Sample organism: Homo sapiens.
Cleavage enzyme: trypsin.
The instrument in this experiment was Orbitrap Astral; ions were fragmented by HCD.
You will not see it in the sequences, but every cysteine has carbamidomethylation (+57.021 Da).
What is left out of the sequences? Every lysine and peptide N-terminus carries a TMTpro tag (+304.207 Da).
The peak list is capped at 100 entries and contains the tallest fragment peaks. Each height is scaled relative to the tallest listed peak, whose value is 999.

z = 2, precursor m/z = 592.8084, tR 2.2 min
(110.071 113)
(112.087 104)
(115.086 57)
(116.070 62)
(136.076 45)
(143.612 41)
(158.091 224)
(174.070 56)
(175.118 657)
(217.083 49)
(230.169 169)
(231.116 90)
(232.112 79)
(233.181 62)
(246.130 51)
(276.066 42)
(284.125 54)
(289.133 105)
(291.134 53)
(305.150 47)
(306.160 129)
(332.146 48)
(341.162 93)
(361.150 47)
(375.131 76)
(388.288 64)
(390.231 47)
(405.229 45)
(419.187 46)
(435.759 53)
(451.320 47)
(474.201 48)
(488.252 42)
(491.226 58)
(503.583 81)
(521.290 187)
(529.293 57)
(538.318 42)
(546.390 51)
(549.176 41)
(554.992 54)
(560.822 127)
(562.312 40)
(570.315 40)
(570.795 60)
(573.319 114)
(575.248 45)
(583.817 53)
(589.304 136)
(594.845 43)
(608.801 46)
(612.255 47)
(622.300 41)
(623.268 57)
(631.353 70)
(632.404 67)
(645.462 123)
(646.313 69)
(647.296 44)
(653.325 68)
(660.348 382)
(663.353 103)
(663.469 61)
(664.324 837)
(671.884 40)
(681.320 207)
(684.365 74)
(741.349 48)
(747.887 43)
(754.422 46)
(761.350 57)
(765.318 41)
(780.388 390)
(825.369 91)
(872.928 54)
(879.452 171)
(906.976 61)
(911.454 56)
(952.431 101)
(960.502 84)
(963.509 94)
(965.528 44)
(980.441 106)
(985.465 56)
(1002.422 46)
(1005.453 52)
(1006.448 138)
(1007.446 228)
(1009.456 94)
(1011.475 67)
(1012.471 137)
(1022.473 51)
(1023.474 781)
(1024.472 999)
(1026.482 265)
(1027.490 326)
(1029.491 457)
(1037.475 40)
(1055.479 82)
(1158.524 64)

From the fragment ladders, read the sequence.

The precursor sits at m/z 592.8084 with charge 2+, so the neutral mass is 1183.602 Da.

From the C-terminus, the y series, with water plus one proton (19.018) as its origin:
y1 175.118: +156.100 = R
y2 306.160: +131.042 = M
y3 405.229: +99.069 = V
y5 664.324: +259.095 = maybe C(+57.02) + V, or M + Q; order not shown
From the last y ion to the intact peptide (MH+): 520.29 = maybe D + T, or E + S, after taking off the terminal +304.21; order not shown

We read the b series from the N-terminus, starting from a proton (1.007):
b2 521.290: +520.283 = maybe D + T, or E + S, after taking off the terminal +304.21; order not shown
b3 681.320: +160.030 = C(+57.02)
b4 780.388: +99.068 = V
b5 879.452: +99.064 = V
From the final b ion to the full peptide (MH+, water subtracted): 287.15 = maybe M + R, or T + W; order not shown

Partial sequence: [520.283]CVVMR.

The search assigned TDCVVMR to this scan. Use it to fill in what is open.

520.283: (tmtpro)-TD, 520.282 by calculation
Peptide mass: 1183.601 Da (calculated).

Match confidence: probable, 95%
Assigned peaks: 112.09 (Imm-R-NH3), 158.09 (y1-NH3), 175.12 (y1), 289.13 (y2-NH3), 306.16 (y2), 375.13 (int DCV), 405.23 (y3), 474.20 (int DCVV), 521.29 (b2), 647.30 (y5-NH3), 653.33 (a3), 664.32 (y5), 681.32 (b3), 761.35 (y6-H2O), 780.39 (b4), 879.45 (b5)